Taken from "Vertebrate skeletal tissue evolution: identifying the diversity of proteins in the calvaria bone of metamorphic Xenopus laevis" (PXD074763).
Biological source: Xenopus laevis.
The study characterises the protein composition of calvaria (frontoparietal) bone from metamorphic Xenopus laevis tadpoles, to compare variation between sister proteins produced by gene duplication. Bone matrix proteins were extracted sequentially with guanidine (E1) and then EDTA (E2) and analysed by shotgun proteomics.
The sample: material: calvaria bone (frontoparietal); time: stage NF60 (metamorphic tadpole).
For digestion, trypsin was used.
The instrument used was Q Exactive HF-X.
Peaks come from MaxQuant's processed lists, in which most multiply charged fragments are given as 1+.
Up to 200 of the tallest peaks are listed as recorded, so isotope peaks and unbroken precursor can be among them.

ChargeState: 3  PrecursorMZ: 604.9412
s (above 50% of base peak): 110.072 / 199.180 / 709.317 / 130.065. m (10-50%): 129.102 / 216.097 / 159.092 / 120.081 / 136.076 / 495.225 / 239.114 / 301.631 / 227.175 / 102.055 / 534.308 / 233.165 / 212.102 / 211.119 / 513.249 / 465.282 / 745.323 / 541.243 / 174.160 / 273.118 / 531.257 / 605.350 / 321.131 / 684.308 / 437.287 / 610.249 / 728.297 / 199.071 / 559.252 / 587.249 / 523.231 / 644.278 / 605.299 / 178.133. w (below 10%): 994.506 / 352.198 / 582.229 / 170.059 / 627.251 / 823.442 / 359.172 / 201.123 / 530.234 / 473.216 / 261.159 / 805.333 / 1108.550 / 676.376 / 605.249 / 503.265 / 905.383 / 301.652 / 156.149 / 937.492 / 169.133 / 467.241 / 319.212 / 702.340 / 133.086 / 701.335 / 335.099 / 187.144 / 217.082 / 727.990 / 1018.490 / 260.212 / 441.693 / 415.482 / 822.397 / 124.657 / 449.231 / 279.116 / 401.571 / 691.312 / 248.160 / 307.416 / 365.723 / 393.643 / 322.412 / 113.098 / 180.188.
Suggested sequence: LFADNEDWIVDSC(cam)TK, very strong
Formula: C79H117N19O28S
Calculated mass: 1811.8036 Da
Explained intensity: 24%
Cleavages seen: 7 of 14
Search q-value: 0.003
Protein: Thrombospondin-2 (thbs2.S, A0A974HHB2)
Protein positions: 330-344
Protein's organism: Xenopus laevis
Assigned peaks:
102.055 → imm(E)
120.081 → imm(F)
129.102 → y1-H2O
159.092 → imm(W)
233.165 → a2
248.160 → y2
261.159 → b2
495.225 → y4
610.249 → y5
691.312 → y6-H2O
709.317 → y6
805.333 → b7
822.397 → y7